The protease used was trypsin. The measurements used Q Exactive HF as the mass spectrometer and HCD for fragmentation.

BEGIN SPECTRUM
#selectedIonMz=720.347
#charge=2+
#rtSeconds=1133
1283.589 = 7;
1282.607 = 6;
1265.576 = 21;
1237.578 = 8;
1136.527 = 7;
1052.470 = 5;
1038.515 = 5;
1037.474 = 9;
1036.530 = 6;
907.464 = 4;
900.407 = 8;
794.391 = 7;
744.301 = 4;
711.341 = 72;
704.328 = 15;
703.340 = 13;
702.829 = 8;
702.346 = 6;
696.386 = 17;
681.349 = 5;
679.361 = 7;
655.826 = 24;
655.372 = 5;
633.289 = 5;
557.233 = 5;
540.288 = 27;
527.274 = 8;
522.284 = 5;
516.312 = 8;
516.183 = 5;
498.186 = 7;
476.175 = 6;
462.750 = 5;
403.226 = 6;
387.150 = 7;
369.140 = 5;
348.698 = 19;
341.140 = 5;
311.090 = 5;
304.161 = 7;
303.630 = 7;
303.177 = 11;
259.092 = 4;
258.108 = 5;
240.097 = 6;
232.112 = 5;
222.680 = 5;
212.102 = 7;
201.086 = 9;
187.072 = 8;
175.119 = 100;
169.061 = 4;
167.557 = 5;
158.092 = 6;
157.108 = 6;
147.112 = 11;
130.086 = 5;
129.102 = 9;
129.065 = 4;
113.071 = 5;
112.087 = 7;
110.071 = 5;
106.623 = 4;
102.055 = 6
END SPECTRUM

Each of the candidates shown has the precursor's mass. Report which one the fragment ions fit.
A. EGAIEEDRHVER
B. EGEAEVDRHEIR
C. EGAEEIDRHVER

Candidate C.

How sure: almost certain
Peak identities: y(1) = 175.119, y(2) = 304.161, y(3) = 403.226, y(4) = 540.288, y(5) = 696.386, y(7)++ = 462.750, y(8)++ = 527.274, y(11)++ = 655.826, b(2) = 187.072, b(3) = 258.108, b(4) = 387.150, b(5) = 516.183, b(7) = 744.301, b(8) = 900.407, b(9) = 1037.474, b(10) = 1136.527, b(11) = 1265.576, b(11)++ = 633.289, y(1)-H2O = 157.108, y(1)-NH3 = 158.092, y(4)-H2O = 522.284, y(5)-NH3 = 679.361, y(6)-NH3 = 794.391, y(7)-NH3 = 907.464, y(8)-NH3 = 1036.530, b(2)-H2O = 169.061, b(3)-H2O = 240.097, b(4)-H2O = 369.140, b(5)-H2O = 498.186, a(1) = 102.055, a(11) = 1237.578, precursor-H2O++ = 711.341, internal GA = 129.065, internal AE = 201.086, internal EE = 259.092, immonium H = 110.071, immonium R-NH3 = 112.087